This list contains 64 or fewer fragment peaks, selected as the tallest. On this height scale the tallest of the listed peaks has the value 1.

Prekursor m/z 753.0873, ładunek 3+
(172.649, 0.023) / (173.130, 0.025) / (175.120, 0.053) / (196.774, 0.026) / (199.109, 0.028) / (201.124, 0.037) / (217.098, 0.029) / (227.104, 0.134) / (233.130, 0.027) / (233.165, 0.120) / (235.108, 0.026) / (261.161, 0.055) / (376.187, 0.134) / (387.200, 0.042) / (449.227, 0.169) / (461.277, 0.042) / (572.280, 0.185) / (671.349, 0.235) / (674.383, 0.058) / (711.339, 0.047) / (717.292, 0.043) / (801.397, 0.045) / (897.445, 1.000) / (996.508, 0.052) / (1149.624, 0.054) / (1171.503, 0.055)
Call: FLDIVKPFTSLVPEVGQPDR
Match confidence: 0.90
Monoisotopic mass: 2256.2154 Da
Matched intensity: 83%
Cleavages seen: 8 of 19
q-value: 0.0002
Protein: Protein transport protein Sec61 subunit alpha (sec61a, Q54XK2)
Protein positions: 5-24
Organism: Dictyostelium discoideum
Neutral mass: 2256.240 Da
Order not shown by the fragments: F1-L2, I4-L11, P13-E14, G16-Q17, P18-D19
Ion assignments:
(172.649, 0.023) = unassigned / (173.130, 0.025) = internal-SL-CO / (175.120, 0.053) = y1+ / (196.774, 0.026) = unassigned / (199.109, 0.028) = internal-PE-CO / (201.124, 0.037) = internal-SL / (217.098, 0.029) = unassigned / (227.104, 0.134) = internal-PE / (233.130, 0.027) = unassigned / (233.165, 0.120) = a2+ / (235.108, 0.026) = unassigned / (261.161, 0.055) = b2+ / (376.187, 0.134) = b3+ / (387.200, 0.042) = y3+ / (449.227, 0.169) = y8++ / (461.277, 0.042) = unassigned / (572.280, 0.185) = y5+ / (671.349, 0.235) = y6+ / (674.383, 0.058) = unassigned / (711.339, 0.047) = unassigned / (717.292, 0.043) = unassigned / (801.397, 0.045) = unassigned / (897.445, 1.000) = y8+ / (996.508, 0.052) = y9+ / (1149.624, 0.054) = unassigned / (1171.503, 0.055) = unassigned

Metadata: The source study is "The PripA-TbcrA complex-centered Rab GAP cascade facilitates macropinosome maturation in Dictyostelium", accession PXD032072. Organism of origin: Dictyostelium discoideum. Digestion protease: trypsin. Run on Q Exactive, fragmented with HCD.